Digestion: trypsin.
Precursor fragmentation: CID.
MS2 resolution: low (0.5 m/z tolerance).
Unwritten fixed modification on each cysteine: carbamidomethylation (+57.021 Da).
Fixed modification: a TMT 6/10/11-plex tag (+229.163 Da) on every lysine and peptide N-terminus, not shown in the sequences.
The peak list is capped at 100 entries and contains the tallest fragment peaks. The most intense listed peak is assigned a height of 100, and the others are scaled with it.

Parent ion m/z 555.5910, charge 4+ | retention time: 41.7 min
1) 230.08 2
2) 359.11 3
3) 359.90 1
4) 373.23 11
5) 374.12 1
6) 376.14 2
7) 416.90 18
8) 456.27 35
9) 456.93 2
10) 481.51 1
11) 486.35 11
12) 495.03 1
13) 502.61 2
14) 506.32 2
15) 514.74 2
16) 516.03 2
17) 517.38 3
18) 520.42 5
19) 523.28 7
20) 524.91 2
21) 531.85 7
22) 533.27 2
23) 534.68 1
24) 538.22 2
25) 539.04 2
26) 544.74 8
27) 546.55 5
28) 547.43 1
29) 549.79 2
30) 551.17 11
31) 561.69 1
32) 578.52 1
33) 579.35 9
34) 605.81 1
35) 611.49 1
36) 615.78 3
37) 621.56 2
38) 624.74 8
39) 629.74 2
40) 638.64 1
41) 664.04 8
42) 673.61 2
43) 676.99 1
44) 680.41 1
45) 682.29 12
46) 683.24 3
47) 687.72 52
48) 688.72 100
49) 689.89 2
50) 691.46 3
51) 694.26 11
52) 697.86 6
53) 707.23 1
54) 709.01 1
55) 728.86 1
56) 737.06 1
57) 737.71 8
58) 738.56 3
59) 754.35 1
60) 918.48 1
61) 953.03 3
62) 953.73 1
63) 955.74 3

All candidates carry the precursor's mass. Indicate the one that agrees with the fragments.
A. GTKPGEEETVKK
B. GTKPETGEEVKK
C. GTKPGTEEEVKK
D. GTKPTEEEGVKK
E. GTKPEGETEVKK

Candidate E: GTKPEGETEVKK. The matched b and y ions number 11 for A, 12 for B, 10 for C, 9 for D and 15 for E.

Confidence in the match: very strong, 99%
Peaks accounted for: b3++ = 373.23, y3++ or y7+++ = 416.90, b5++ = 486.35, y5++ = 531.85, p-H2O++++ = 551.17, b7++ = 579.35, y7++ = 624.74, b8++ = 629.74, b9++ = 694.26, y9++ = 737.71